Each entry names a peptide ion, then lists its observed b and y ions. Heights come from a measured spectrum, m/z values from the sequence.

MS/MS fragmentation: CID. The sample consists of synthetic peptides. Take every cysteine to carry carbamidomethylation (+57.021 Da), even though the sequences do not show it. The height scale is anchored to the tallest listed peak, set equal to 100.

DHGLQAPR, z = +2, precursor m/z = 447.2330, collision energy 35
175.119 4 y1
236.137 8 y4(2+)
253.093 69 b2
272.172 8 y2
292.679 4 y5(2+)
310.115 10 b3
343.209 12 y3
389.720 52 y7(2+)
423.199 15 b4
471.267 23 y4
551.257 6 b5
584.352 15 y5
622.294 6 b6
641.373 100 y6

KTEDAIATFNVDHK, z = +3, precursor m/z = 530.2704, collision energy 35
249.637 1 y4(2+)
284.172 14 y2
306.659 3 y5(2+)
329.674 1 b6(2+)
359.193 2 b3
365.193 3 b7(2+)
380.193 12 y6(2+)
399.199 10 y3
415.716 6 b8(2+)
430.717 21 y7(2+)
466.235 20 y8(2+)
474.219 3 b4
498.267 12 y4
522.777 1 y9(2+)
545.257 12 b5
546.272 3 b10(2+)
558.296 14 y10(2+)
595.806 4 b11(2+)
612.310 35 y5
615.809 5 y11(2+)
653.320 8 b12(2+)
658.341 26 b6
680.331 19 y12(2+)
721.849 27 b13(2+)
729.378 23 b7
730.854 100 y13(2+)
759.378 25 y6
830.425 14 b8
860.426 19 y7
931.463 15 y8
977.494 2 b9
1044.547 2 y9
1091.537 1 b10

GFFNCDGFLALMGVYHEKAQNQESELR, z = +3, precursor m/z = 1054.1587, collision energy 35
352.166 1 b3
466.208 2 b4
504.278 4 y4
601.810 5 y10(2+)
626.239 5 b5
633.320 7 y5
666.331 7 y11(2+)
734.861 11 y12(2+)
741.266 9 b6
761.379 5 y6
798.288 3 b7
816.392 35 y13(2+)
865.926 4 y14(2+)
875.422 11 y7
894.437 61 y15(2+)
915.411 2 b16(2+)
945.356 8 b8
959.957 60 y16(2+)
979.932 2 b17(2+)
1003.480 11 y8
1016.499 57 y17(2+)
1043.979 17 b18(2+)
1074.517 12 y9
1079.498 4 b19(2+)
1108.560 77 y19(2+)
1129.477 4 b10
1143.527 3 b20(2+)
1182.094 21 y20(2+)
1200.549 4 b21(2+)
1202.612 11 y10
1210.605 100 y21(2+)
1242.561 3 b11
1264.578 3 b22(2+)
1268.118 81 y22(2+)
1329.099 4 b23(2+)
1331.655 6 y11
1348.134 59 y23(2+)
1372.615 2 b24(2+)
1373.602 5 b12
1405.155 55 y24(2+)
1430.623 3 b13
1437.136 2 b25(2+)
1468.714 4 y12
1493.679 4 b26(2+)
1529.692 3 b14
1631.777 3 y13
1829.814 1 b16

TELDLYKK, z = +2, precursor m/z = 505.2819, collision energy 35
147.113 1 y1
231.098 50 b2
275.208 3 y2
344.182 5 b3
390.237 16 y6(2+)
432.229 1 b7(2+)
438.271 9 y3
454.758 7 y7(2+)
459.209 11 b4
551.355 20 y4
572.293 3 b5
666.382 34 y5
735.356 6 b6
779.466 100 y6
863.451 2 b7
908.509 2 y7

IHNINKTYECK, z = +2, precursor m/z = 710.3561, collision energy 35
251.150 36 b2
307.143 28 y2
365.193 23 b3
436.186 4 y3
478.277 14 b4
557.288 3 b9(2+)
585.285 28 y9(2+)
592.320 10 b5
599.249 13 y4
637.303 19 b10(2+)
653.814 80 y10(2+)
700.297 49 y5
720.415 5 b6
821.463 3 b7
828.392 11 y6
942.435 37 y7
984.526 10 b8
1055.519 25 y8
1113.569 36 b9
1169.562 100 y9
1273.599 5 b10

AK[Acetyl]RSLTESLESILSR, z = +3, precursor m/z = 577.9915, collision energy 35
175.119 6 y1
242.150 2 b2
243.145 4 b4(2+)
244.663 3 y4(2+)
262.151 39 y2
288.179 2 y5(2+)
299.687 3 b5(2+)
350.211 3 b6(2+)
352.701 2 y6(2+)
375.235 83 y3
398.251 4 b3
409.243 4 y7(2+)
414.732 13 b7(2+)
452.759 7 y8(2+)
458.248 21 b8(2+)
485.283 2 b4
488.319 36 y4
514.790 85 b9(2+)
517.280 4 y9(2+)
575.351 3 y5
598.367 7 b5
622.828 32 b11(2+)
624.346 2 y11(2+)
679.370 33 b12(2+)
699.415 7 b6
704.394 100 y6
735.912 64 b13(2+)
745.912 3 y13(2+)
779.428 18 b14(2+)
817.478 10 y7
828.457 14 b7
904.510 8 y8
915.489 9 b8
1028.573 8 b9
1033.552 2 y9

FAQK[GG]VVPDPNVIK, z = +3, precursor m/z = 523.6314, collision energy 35
219.113 2 b2
344.692 5 b5(2+)
347.171 4 b3
391.724 77 y7(2+)
394.227 66 b6(2+)
441.258 10 y8(2+)
442.753 2 b7(2+)
570.361 6 y5
589.309 3 b4
611.861 2 y10(2+)
655.349 3 b11(2+)
675.891 5 y11(2+)
685.388 2 y6
688.378 20 b5
782.441 100 y7
787.446 27 b6
881.509 2 y8

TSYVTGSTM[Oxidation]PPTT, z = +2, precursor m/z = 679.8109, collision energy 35
221.113 1 y2
318.166 3 y3
352.150 7 b3
415.219 100 y4
451.219 16 b4
552.266 9 b5
562.254 10 y5
609.288 8 b6
663.302 9 y6
696.320 3 b7
750.334 8 y7
797.368 6 b8
807.355 18 y8
908.403 46 y9
944.403 85 b9
1007.471 4 y10
1138.509 3 b11
1239.556 2 b12

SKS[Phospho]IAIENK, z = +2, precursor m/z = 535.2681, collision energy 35
216.134 73 b2
248.612 3 b4(2+)
261.156 75 y2
284.131 3 b5(2+)
287.663 8 y5(2+)
340.673 2 b6(2+)
344.205 1 y6(2+)
383.133 7 b3
390.198 56 y3
405.194 4 b7(2+)
427.705 6 y7(2+)
462.215 12 b8(2+)
491.752 29 y8(2+)
496.217 18 b4
503.282 100 y4
567.254 19 b5
574.320 89 y5
680.338 40 b6
687.404 95 y6
809.380 41 b7
854.402 75 y7
923.423 12 b8

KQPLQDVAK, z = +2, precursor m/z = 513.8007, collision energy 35
218.150 2 y2
257.161 7 b2
317.218 8 y3
337.198 1 y6(2+)
385.724 1 y7(2+)
432.245 5 y4
440.748 18 b8(2+)
449.753 5 y8(2+)
560.304 3 y5
673.388 2 y6
710.383 7 b6
770.441 100 y7
809.452 2 b7
880.489 6 b8
898.499 13 y8

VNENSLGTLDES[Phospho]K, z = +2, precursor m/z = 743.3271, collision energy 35
214.119 2 b2
314.111 3 y2
343.161 5 b3
415.171 2 y7(2+)
443.154 4 y3
457.204 5 b4
515.229 2 y9(2+)
544.236 6 b5
558.181 14 y4
572.250 1 y10(2+)
636.771 6 y11(2+)
657.320 13 b6
671.265 10 y5
693.793 100 y12(2+)
714.342 13 b7
772.312 7 y6
815.389 1 b8
829.334 36 y7
928.473 3 b9
942.418 13 y8
1029.450 11 y9
1043.500 6 b10
1143.493 8 y10
1172.543 2 b11
1272.536 8 y11
1339.541 1 b12

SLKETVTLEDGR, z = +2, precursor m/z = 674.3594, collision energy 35
232.140 24 y2
329.218 5 b3
347.167 10 y3
458.261 33 b4
476.210 14 y4
559.309 19 b5
574.301 100 y10(2+)
589.294 19 y5
658.377 24 b6
690.342 57 y6
759.425 5 b7
789.410 29 y7
872.509 10 b8
890.458 71 y8
1001.551 14 b9
1019.500 71 y9
1116.578 24 b10
1147.595 10 y10

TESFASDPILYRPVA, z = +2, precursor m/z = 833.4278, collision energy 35
286.176 11 y3
442.277 60 y4
536.235 6 b5
605.341 66 y5
623.267 5 b6
674.867 1 y12(2+)
690.843 4 b12(2+)
718.425 51 y6
738.294 30 b7
739.370 11 b13(2+)
788.904 55 b14(2+)
928.561 100 y8
948.431 28 b9
1043.588 45 y9
1061.515 36 b10
1130.620 52 y10
1224.578 43 b11
1380.679 43 b12